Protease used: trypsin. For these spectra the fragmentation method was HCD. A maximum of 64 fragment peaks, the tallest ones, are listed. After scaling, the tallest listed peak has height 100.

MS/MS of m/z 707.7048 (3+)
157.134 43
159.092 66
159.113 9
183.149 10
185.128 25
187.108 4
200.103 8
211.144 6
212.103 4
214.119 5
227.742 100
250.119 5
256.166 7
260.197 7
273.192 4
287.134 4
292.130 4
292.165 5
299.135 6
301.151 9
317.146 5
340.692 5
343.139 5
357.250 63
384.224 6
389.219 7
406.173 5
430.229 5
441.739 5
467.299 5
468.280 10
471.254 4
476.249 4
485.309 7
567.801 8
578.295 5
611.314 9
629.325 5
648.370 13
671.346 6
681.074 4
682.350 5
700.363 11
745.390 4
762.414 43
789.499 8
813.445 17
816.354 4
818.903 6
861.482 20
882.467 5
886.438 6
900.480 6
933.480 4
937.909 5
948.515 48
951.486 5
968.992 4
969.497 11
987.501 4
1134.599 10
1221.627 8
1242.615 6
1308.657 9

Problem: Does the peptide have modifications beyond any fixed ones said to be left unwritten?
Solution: None.

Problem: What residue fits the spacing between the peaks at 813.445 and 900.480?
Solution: The residue matching the gap of 87.035 is serine (S), residue mass 87.032.

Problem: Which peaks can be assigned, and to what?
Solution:
260.197  y2 +LK
357.250  y3 +P
485.309  y4 +Q
648.370  y5 +Y
762.414  y6 +N
861.482  y7 +V
948.515  y8 +S
1134.599  y9 +W
567.801  y9^2
1221.627  y10 +S
611.314  y10^2
1308.657  y11 +S
933.480  y17^2
968.992  y18^2 +A
185.128  b2 +AI
256.166  b3 +A
384.224  b4 +Q
471.254  b5 +S
629.325  b7 +GT
700.363  b8 +A
813.445  b9 +I
900.480  b10 +S
467.299  y4-18
468.280  y4-17
745.390  y6-17
682.350  b8-18
882.467  b10-18
969.497  b11-18
1242.615  b13-18
157.134  a2
159.113  internal-SV-28
183.149  internal-PL-28
187.108  internal-SV
200.103  internal-AQ
211.144  internal-PL
214.119  internal-VN
287.134  internal-AQS
292.130  internal-YQ
301.151  internal-SVN
317.146  internal-SGTA
406.173  internal-NYQ
159.092  immonium W

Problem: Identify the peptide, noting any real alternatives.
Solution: AIAQSGTAISSWSVNYQPLK [almost certain, 99%]

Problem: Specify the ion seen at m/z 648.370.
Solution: m/z 648.370 corresponds to y5, i.e. the last 5 residues (YQPLK), charge 1+.

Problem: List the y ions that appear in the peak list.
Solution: y2, y3, y4, y5, y6, y7, y8, y9, y10, y11, y17 and y18.